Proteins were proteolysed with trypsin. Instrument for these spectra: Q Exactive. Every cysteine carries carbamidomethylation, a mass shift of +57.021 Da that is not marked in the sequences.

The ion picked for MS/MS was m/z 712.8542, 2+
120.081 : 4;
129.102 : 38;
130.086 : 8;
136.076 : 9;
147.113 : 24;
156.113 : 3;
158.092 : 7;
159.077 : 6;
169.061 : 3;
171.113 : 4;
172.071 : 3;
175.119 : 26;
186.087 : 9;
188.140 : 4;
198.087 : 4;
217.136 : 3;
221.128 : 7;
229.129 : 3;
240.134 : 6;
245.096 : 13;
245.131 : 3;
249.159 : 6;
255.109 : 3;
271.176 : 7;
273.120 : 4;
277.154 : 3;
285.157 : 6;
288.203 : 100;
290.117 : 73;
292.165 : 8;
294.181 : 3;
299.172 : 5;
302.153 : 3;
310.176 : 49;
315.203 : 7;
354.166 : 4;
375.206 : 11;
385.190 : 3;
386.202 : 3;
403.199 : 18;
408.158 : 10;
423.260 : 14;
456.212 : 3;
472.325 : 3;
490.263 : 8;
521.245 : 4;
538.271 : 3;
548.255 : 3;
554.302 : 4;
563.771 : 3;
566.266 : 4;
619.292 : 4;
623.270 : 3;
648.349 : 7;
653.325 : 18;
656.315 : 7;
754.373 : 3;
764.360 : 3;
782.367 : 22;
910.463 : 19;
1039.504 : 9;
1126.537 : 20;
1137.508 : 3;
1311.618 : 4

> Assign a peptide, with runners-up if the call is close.
IGQSEKEYSDLR 99%

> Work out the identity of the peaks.
136.076 → Imm-Y
158.092 → y1-NH3
171.113 → b2
175.119 → y1
186.087 → internal GQ
255.109 → internal GQS-H2O
271.176 → a3
273.120 → internal GQS
288.203 → y2
299.172 → b3
386.202 → b4
490.263 → y4
563.771 → y9^2+
619.292 → y10-NH3^2+
653.325 → y5
656.315 → y11^2+
754.373 → b7-H2O
764.360 → y6-H2O
782.367 → y6
910.463 → y7
1039.504 → y8
1126.537 → y9
1137.508 → b10
1311.618 → y11

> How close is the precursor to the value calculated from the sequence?
Using the theoretical m/z of 712.8544, one obtains an error of -0.3 ppm.

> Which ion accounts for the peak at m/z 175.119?
The identity of the m/z 175.119 peak is y1: the last residue (R), charge 1+.